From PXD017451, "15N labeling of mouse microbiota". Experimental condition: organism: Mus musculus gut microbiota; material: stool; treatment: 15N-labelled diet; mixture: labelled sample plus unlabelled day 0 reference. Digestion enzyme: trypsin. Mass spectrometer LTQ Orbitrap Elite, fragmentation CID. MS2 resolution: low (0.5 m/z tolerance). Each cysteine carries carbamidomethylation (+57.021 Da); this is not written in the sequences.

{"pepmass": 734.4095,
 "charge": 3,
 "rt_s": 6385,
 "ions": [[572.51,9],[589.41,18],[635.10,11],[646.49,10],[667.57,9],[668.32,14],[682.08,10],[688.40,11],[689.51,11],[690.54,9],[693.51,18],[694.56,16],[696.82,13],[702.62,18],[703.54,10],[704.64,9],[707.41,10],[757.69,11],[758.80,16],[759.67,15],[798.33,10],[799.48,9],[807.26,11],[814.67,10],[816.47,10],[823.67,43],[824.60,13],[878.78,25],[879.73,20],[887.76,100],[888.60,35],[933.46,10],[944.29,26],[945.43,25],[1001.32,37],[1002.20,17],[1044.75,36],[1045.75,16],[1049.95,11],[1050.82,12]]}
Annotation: [(887.76, "y16^2+"), (823.67, "y15^2+"), (1001.32, "y18^2+"), (1044.75, "y19^2+"), (944.29, "y17^2+"), (693.51, "b12^2+"), (589.41, "y6"), (688.40, "y7"), (757.69, "b13^2+"), (635.10, "y12^2+"), (807.26, "b14^2+"), (933.46, "b8"), (816.47, "y8"), (707.41, "b6"), (572.51, "b10^2+")]
Rank 1: ISNIQEILPLLEQVVQSGAK plus a sodium ion in place of a proton (+21.982 Da), site not determined - 0.90
Measured neutral mass: 2200.207 Da